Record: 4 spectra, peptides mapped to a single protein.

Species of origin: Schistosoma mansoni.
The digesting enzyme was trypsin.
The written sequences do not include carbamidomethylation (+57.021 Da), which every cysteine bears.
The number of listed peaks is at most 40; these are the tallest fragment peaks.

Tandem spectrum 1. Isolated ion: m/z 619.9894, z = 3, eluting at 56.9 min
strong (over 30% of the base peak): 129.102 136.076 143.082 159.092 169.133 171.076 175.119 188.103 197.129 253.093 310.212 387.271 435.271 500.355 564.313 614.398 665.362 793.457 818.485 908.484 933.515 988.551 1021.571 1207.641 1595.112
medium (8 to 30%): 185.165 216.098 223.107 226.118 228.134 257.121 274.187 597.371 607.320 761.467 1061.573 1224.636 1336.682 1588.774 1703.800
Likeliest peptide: LNDKYYQDGFNLIVR 99%
Marked peaks:
136.08,imm Y
175.12,y1
228.13,b2
274.19,y2
387.27,y3
500.36,y4
597.37,y5-NH3
614.40,y5
761.47,y6
818.49,y7
933.52,y8
1061.57,y9
1224.64,y10
Probably mixed in: NTPVLLHDHDEWLDKTEFLR [z=4] - b2 216.10, y3 435.27, y4 564.31, y5 665.36, y6 793.46, y7 908.48, y8 1021.57, y9 1207.64, y10 1336.68, y12 1588.77, y13 1703.80

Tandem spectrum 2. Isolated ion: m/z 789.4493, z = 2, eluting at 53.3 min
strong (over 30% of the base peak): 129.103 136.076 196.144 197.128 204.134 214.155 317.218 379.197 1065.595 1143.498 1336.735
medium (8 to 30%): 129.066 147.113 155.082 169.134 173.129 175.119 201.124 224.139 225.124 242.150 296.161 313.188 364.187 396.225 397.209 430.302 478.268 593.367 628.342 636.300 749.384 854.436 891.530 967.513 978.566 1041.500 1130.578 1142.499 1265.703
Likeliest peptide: QIATVSSGQLYIIGK 99%
Marked peaks:
129.10,y1-H2O
136.08,imm Y
147.11,y1
173.13,TV-CO internal
201.12,TV internal
204.13,y2
214.16,a2
224.14,b2-H2O
225.12,b2-NH3
242.15,b2
296.16,b3-NH3
313.19,b3
317.22,y3
396.23,b4-H2O
397.21,b4-NH3
430.30,y4
593.37,y5
854.44,b9-H2O
891.53,y8
967.51,b10-H2O
978.57,y9
1065.60,y10
1130.58,b11-H2O
1265.70,y12

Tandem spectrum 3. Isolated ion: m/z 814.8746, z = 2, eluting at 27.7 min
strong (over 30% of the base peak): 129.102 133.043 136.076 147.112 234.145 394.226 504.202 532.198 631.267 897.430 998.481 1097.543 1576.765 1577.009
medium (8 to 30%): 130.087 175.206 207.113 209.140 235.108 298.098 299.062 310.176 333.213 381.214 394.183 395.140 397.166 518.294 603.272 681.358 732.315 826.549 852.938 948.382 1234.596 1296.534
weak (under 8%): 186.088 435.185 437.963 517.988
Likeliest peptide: YACHVTSEYGQVSK 99%
Marked peaks:
129.10,y1-H2O
130.09,y1-NH3
133.04,imm C(cam)
136.08,imm Y
147.11,y1
186.09,GQ internal
207.11,a2
234.15,y2
235.11,b2
298.10,CH internal
333.21,y3
395.14,b3
397.17,CHV internal
504.20,a4
518.29,y5
532.20,b4
603.27,a5
631.27,b5
681.36,y6
732.32,b6
897.43,y8
948.38,b8
998.48,y9
1097.54,y10
1234.60,y11
1296.53,b11

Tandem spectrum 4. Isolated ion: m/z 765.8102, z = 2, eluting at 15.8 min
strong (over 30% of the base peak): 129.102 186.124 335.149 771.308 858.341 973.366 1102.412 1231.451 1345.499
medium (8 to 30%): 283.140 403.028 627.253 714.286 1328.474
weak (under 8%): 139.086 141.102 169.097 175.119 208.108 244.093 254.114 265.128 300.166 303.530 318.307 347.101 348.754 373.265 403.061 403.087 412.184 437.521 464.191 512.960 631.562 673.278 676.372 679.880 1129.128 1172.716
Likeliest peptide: GKNEEDSGSYECR 99%
Marked peaks:
169.10,b2-NH3
175.12,y1
186.12,b2
244.09,NE internal
283.14,b3-NH3
300.17,b3
335.15,y2
412.18,b4-NH3
464.19,y3
627.25,y4
673.28,b6
714.29,y5
771.31,y6
858.34,y7
973.37,y8
1102.41,y9
1231.45,y10
1328.47,y11-NH3
1345.50,y11

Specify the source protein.
Hemicentin-1 (A0A5K4FDL1).